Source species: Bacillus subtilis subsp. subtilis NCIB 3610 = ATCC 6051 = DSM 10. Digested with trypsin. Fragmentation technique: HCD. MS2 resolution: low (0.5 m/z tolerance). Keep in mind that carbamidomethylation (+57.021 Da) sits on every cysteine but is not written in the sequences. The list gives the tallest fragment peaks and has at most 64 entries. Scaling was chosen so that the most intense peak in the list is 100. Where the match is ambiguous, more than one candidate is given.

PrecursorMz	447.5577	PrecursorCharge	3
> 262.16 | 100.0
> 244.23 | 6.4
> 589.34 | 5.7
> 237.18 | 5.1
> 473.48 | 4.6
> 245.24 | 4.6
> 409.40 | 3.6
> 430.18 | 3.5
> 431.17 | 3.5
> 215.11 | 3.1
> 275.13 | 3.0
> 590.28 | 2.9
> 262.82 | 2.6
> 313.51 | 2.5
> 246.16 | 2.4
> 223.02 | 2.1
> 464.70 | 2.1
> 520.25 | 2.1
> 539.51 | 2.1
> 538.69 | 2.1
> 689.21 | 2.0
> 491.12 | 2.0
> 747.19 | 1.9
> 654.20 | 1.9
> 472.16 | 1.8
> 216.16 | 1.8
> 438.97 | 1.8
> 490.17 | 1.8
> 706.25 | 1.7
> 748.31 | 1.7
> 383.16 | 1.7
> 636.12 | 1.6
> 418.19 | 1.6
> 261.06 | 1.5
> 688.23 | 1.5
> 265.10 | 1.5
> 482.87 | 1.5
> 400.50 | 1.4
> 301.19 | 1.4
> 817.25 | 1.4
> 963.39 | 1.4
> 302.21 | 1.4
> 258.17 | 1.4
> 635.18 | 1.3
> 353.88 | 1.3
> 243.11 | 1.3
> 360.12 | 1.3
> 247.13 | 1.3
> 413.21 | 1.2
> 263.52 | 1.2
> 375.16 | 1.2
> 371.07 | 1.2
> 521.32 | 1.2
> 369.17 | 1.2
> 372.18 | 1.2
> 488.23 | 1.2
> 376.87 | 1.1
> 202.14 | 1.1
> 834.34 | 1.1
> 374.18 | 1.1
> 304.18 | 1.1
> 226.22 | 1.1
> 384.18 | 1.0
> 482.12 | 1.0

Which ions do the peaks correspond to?
a2 (237.18); y4 (520.25); y9(2+) (538.69)

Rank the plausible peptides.
YTLEQADHHVK, probability 99%

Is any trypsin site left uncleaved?
Count: 0.

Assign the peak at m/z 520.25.
mz=520.25; ion=y4; description=the last 4 residues (HHVK), charge 1+

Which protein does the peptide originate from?
N-acetylmuramic acid 6-phosphate etherase (murQ, Q45582), residues 259 to 269.

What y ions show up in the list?
y4 and y9.